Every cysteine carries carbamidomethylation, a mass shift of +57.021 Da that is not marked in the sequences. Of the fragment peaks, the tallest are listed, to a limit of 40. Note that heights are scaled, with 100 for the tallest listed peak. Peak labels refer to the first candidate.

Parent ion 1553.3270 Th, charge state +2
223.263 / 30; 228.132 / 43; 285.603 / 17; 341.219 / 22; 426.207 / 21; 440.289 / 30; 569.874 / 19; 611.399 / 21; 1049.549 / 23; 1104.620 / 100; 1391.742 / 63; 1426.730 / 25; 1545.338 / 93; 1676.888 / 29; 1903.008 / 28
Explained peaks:
228.132  b2
341.219  b3
440.289  b4
1104.620  y10
1391.742  y13
1903.008  y17
Top candidate: QVIVFTIDTSVLNHFGETPLYGIVGMVR (60%)

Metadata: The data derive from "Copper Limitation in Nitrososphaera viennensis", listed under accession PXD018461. The biological source of the sample is Nitrososphaera viennensis EN76. Recorded for this sample: strain: EN76; material: cells; treatment: copper limitation (TETA chelator); time: 13 days; extract: TRIzol protein extract. The protease here was trypsin. Spectra from Q Exactive Plus. Fragments with a clear isotope pattern were recalculated as singly charged ions.